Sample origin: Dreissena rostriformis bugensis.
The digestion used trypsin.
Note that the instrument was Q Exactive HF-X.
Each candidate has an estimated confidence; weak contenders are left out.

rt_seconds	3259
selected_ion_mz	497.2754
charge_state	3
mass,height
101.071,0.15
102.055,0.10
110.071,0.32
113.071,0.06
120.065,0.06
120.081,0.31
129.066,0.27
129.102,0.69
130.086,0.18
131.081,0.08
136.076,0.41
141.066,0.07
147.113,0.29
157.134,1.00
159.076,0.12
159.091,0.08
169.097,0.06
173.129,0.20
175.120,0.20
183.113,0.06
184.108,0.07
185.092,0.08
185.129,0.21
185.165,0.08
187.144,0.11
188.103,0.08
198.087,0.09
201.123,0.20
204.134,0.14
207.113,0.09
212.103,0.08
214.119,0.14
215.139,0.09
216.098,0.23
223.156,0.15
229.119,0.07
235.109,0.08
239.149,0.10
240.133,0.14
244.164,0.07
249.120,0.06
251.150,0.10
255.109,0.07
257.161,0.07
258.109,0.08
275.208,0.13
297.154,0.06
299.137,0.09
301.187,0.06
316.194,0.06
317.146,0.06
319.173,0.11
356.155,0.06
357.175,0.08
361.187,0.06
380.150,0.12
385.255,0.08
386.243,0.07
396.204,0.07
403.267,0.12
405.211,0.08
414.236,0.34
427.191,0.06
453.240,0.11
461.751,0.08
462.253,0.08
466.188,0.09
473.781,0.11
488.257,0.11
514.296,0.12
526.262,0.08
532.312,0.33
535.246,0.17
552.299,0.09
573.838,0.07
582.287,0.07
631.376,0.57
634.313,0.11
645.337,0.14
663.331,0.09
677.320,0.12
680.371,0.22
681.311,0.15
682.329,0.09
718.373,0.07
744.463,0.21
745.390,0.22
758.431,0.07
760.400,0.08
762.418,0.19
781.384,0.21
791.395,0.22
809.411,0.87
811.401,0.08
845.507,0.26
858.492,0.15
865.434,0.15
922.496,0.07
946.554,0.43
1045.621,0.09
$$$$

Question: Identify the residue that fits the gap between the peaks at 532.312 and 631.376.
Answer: The gap is 99.064, which matches valine (V), residue mass 99.068.

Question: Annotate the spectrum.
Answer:
129.102 → y1-H2O
631.376 → y5
946.554 → y8
532.312 → y4
147.113 → y1
129.066 → b2
845.507 → y7
744.463 → y6
130.086 → y1-NH3
101.071 → a2
275.208 → y2
514.296 → y4-H2O
403.267 → y3
473.781 → y8²⁺
102.055 → imm. E
299.137 → TNT-H2O internal
1045.621 → y9
357.175 → VEQ internal
385.255 → y3-H2O
526.262 → b6-H2O
212.103 → b3-H2O
386.243 → y3-NH3
573.838 → y10²⁺
316.194 → y5²⁺
317.146 → TNT internal
427.191 → b5-H2O

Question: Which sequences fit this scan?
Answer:
- AGTNTVTTLVEQKK | 0.90

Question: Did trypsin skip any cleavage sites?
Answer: The count is 1, after K13.

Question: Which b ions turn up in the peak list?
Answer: b2.

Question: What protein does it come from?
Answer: 60S ribosomal protein L7a (DPMN_156138, A0A9D4J7A4, Dreissena polymorpha), residues 138 to 151.

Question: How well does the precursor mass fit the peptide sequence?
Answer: Calc. m/z 497.2789, error -7.0 ppm.